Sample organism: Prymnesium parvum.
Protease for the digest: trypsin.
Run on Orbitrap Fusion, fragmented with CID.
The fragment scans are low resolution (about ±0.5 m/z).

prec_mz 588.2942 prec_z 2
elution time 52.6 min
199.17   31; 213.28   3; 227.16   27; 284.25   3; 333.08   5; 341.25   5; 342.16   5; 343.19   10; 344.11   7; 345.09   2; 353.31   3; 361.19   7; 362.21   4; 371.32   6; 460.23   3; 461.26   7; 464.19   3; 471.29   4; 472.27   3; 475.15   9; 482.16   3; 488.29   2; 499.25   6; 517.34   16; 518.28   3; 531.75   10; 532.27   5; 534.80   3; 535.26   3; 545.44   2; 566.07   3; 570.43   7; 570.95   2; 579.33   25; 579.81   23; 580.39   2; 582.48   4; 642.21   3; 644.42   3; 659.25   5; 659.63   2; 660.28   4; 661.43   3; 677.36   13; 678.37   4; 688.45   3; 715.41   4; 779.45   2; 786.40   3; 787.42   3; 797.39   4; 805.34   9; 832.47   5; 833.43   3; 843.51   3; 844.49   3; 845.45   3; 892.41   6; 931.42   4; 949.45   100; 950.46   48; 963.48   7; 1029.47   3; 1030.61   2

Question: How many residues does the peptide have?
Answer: 10 residues.

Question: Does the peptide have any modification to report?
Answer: Yes, it carries carbamidomethylation on C6.

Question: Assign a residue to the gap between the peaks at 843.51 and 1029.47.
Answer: The two peaks differ by 185.96; this matches tryptophan (W), residue mass 186.08.

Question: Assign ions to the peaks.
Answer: 517.34 y4; 677.36 y5 +C(+57.02); 805.34 y6 +Q; 892.41 y7 +S; 949.45 y8 +G; 475.15 y8^2+; 531.75 y9^2+ +I; 227.16 b2 +II; 284.25 b3 +G; 371.32 b4 +S; 843.51 b8; 1029.47 b9 +W; 787.42 y6-H2O; 931.42 y8-H2O; 353.31 b4-H2O; 482.16 b5-NH3; 642.21 b6-NH3; 199.17 a2; 343.19 a4; 471.29 a5; 579.33 p-H2O^2+; 518.28 y4 isotope; 678.37 y5 isotope; 950.46 y8 isotope; 1030.61 b9 isotope

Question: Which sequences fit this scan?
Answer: IIGSQC(+57.02)PSWK (confidence 99%)

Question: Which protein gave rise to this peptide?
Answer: Glycosyl transferase family 1 domain-containing protein (AB1Y20_005639, A0AB34J6M2), residues 553 to 562.

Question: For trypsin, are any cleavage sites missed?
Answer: Missed cleavages: none.